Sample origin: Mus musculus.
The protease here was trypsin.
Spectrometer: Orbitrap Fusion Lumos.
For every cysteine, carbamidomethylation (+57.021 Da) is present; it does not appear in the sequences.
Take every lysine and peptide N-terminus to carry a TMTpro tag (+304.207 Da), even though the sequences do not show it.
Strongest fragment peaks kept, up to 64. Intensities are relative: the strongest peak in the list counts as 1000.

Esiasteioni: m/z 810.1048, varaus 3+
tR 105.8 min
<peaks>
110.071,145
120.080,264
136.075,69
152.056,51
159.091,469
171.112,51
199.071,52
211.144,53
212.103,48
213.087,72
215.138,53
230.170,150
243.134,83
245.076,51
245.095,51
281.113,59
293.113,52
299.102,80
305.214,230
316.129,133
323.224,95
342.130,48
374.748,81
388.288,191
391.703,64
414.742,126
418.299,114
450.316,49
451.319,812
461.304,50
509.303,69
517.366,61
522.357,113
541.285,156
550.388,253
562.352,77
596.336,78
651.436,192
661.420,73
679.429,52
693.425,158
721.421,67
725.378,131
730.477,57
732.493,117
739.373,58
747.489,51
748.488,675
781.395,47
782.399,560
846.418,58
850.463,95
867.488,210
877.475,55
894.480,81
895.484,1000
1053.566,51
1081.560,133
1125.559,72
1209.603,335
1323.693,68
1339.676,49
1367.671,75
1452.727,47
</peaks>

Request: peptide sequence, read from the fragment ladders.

In neutral form, the 3+ precursor at m/z 810.1048 has a mass of 2427.293 Da.

y ladder, starting at 19.018 for water plus a proton, read from the C-terminus:
y1 451.319: +432.301 = K(+304.21)
y2 550.388: +99.069 = V
y3 651.436: +101.048 = T
y4 748.488: +97.052 = P
Interval from the last y ion to the full peptide (MH+): 1679.81 = residues left unassigned

b ions: N-terminus first, starting mass one proton (1.007):
b2 509.303: +508.296 = a gap that could be F + G, after taking off the terminal +304.21
b3 596.336: +87.033 = S
b4 725.378: +129.042 = E
b5 782.399: +57.021 = G
b6 895.484: +113.085 = L/I
b7 1081.560: +186.076 = W
b9 1323.693: +242.133 = a gap that could be E + L/I
b10 1452.727: +129.034 = E

From b 1452.727, y 748.488 and the neutral mass: 228.09 = a gap that could be D + L/I, or E + V, or M + P, or N + N

These singly charged ions give only part of the sequence: <508.296>SEGLW<242.133>E<228.09>PTVK. Mass does not tell L from I, so L stands for either.

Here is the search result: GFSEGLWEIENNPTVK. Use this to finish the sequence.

[TMTpro]-GF weighs 508.297, for the gap of 508.296.
EI weighs 242.127, for the gap of 242.133.
NN weighs 228.086, for the gap of 228.09.
The peptide's calculated mass is 2427.293 Da.

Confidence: very high, 99%
Assignments: 120.080 = immonium F; 159.091 = immonium W; 171.112 = internal GL; 212.103 = internal NP; 215.138 = internal EI-CO; 243.134 = internal EI; 305.214 = cleaved tag; 316.129 = internal WE; 374.748 = y4++; 451.319 = y1; 509.303 = b2; 550.388 = y2; 596.336 = b3; 651.436 = y3; 725.378 = b4; 730.477 = y4-H2O; 748.488 = y4; 782.399 = b5; 867.488 = a6; 877.475 = b6-H2O; 895.484 = b6; 1053.566 = a7; 1081.560 = b7; 1323.693 = b9; 1452.727 = b10